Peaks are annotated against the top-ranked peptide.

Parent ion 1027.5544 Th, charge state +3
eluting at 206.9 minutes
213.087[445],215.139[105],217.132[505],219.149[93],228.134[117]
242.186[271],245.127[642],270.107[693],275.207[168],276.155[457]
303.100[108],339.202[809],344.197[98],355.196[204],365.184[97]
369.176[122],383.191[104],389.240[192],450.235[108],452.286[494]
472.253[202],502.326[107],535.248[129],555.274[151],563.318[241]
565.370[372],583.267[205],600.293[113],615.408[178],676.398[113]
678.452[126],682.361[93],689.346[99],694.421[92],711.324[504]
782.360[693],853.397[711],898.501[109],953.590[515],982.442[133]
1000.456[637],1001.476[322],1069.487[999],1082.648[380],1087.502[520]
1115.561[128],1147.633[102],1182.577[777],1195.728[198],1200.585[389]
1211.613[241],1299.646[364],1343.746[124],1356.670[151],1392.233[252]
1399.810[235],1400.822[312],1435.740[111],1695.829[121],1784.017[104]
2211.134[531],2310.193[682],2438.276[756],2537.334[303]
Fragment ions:
276.16 y2
389.24 y3
502.33 y4
615.41 y5
953.59 y8
1082.65 y9
1195.73 y10
1399.81 y12
583.27 b5
711.32 b6
782.36 b7
853.40 b8
1000.46 b9
1087.50 b10
1200.59 b11
1299.65 b12
1356.67 b13
982.44 b9-H2O
1069.49 b10-H2O
535.25 b10-H2O 2+
1182.58 b11-H2O
555.27 a5
213.09 int(PD)
242.19 int(LK)
270.11 int(GPD)
339.20 int(PLQ)
369.18 int(VGPD)
383.19 int(GPDL)
452.29 int(PLQL)
565.37 int(PLQLL)
678.45 int(PLQLLL)
1400.82 y12 isotope
First choice: TVMNHQAAFSLVGPDLGFIEPLQLLLKE
Assignment confidence: 99%
Modifications: none | Molecular formula: C142H226N34O40S | Intensity explained: 64%

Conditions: Species: Schistosoma mansoni. Experimental condition: material: male posterior third (back end); time: adult, 45 days after mouse infection; sex: male. Protein cleavage by trypsin.